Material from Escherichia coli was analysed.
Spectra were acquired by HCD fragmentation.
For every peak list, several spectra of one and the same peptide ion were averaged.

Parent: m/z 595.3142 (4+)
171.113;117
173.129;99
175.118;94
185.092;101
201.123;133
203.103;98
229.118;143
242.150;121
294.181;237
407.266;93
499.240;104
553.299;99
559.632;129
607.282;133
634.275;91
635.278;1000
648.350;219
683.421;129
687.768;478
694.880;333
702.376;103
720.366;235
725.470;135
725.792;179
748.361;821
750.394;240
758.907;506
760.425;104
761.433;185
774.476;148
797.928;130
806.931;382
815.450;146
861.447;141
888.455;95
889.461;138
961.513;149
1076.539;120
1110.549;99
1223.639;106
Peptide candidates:
#1 RYEGEIIQSDRPGEN[Deamidated]ILLFK, 0.90
Molecular formula: C106H168N28O34
Calculated mass: 2377.2278 Da
Explained intensity: 42%
Species: Escherichia coli
Residues whose order the peaks leave open: R1-E5, Q8-S9, D10-L17, F19-K20
Annotated peaks:
mz,ion
294.181,y2
407.266,y3
607.282,a5
635.278,b5
720.366,a6
748.361,b6
750.394,y13-H2O^2
806.931,y14-H2O^2
861.447,b7
1076.539,b9